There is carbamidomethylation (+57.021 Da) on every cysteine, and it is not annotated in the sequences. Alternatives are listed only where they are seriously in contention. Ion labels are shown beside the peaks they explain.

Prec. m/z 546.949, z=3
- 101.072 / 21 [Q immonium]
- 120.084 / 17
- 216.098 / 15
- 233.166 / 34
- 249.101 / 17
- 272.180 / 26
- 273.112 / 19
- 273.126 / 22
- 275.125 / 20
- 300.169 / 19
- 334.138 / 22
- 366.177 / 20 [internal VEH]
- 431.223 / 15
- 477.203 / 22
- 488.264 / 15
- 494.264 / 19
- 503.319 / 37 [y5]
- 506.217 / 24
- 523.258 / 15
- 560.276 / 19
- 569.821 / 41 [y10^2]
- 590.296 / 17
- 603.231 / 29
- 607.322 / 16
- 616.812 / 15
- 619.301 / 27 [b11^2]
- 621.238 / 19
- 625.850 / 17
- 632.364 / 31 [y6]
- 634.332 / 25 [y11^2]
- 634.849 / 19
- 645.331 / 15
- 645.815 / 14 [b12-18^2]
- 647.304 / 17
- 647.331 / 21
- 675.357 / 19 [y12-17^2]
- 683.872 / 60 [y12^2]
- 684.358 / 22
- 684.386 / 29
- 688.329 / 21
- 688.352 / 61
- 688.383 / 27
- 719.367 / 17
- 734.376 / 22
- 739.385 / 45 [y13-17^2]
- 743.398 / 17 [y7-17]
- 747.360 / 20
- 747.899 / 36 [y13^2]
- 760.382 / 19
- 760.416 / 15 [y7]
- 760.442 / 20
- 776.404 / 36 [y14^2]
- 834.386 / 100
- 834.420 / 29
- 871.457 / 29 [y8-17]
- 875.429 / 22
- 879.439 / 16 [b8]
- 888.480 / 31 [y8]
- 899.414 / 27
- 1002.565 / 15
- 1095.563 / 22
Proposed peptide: SGQVEHLQQETAALK
Reliability: very high
Alternatives: n/a
Mods: none
Theoretical neutral mass: 1637.8373 Da
Explained intensity: 34%
Bond coverage: 10 of 14
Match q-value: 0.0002
Source protein: Golgin subfamily A member 3 (GOLGA3, Q08378)
Residues: 821-835
Protein's organism: Homo sapiens
Measured neutral mass: 1637.825 Da

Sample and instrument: The sample was obtained from Homo sapiens. Deep one-shot shotgun proteome profiling of an adult human dermal fibroblast cell line using a two-meter monolithic silica C18 capillary column without prefractionation. Triplicate measurements were merged to build a customised protein database for a project on iPS cells. The protease here was trypsin. Instrument for these spectra: TripleTOF 5600.